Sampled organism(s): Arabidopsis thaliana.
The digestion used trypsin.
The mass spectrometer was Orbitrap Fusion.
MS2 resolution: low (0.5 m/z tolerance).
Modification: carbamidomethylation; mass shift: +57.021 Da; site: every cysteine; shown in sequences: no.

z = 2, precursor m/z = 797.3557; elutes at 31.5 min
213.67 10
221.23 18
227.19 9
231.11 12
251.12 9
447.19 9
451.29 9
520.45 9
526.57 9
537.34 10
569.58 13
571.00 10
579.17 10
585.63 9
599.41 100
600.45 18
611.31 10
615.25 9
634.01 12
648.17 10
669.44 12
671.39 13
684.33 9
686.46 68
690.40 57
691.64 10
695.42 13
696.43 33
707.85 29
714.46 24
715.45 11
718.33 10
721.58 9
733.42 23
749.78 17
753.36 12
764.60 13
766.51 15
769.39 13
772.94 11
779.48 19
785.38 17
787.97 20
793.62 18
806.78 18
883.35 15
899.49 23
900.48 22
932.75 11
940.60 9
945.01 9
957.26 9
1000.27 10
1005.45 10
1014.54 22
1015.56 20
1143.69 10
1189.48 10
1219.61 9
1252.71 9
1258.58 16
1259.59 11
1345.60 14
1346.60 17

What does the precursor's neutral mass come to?
Computed: 1592.697 Da. Method: (m/z − 1.00728) × 2.

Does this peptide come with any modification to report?
None.

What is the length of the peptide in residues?
14 residues long.

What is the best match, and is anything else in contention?
FTSDEDNADPEVVR
Reliability: 0.99
Competing matches: none close

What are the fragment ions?
599.41 -> y5; 696.43 -> y6-H2O; 714.46 -> y6; 899.49 -> y8; 1014.54 -> y9; 600.45 -> y5 13C; 221.23 -> a2; 785.38 -> y7; 1258.58 -> y11; 1345.60 -> y12; 695.42 -> b6; 231.11 -> b2-H2O; 715.45 -> y6 13C; 1259.59 -> y11 13C; 1143.69 -> y10; 451.29 -> b4

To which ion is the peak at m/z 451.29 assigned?
That peak, m/z 451.29, is b4: the first 4 residues (FTSD), charge 1+.